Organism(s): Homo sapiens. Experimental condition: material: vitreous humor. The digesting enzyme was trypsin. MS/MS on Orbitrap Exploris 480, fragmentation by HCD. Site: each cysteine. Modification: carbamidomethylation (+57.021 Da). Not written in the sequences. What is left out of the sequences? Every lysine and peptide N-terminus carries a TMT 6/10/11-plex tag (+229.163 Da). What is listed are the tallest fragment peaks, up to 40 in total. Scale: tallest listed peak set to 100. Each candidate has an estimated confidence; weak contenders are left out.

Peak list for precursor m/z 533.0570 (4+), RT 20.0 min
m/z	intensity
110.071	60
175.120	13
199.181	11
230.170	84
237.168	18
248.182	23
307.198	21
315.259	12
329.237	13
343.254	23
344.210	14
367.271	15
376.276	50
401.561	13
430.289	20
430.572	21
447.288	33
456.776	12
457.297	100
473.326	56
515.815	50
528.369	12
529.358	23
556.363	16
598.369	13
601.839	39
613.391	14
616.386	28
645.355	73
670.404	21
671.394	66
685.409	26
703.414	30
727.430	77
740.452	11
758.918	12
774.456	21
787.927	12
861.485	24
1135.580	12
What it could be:
* INVGGGLSGDHCKK (99%)
Calculated mass: 2128.2031 Da; Mass error: -2.0 ppm; Backbone bonds with an ion: 12 of 13; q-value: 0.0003; From protein: Complement component C8 alpha chain (C8A, P07357); Species: Homo sapiens; Neutral mass: 2128.199 Da
Peak identities: 110.071 (immonium H), 230.170 (intact tag), 315.259 (a(1)), 343.254 (b(1)), 344.210 (y(4)+++), 367.271 (y(2)++), 376.276 (y(1)), 401.561 (y(6)+++), 430.572 (y(7)+++), 447.288 (y(3)++), 457.297 (b(2)), 515.815 (y(4)++), 528.369 (a(3)), 556.363 (b(3)), 601.839 (y(6)++), 613.391 (b(4)), 645.355 (y(7)++), 670.404 (b(5)), 727.430 (b(6)), 758.918 (y(10)++)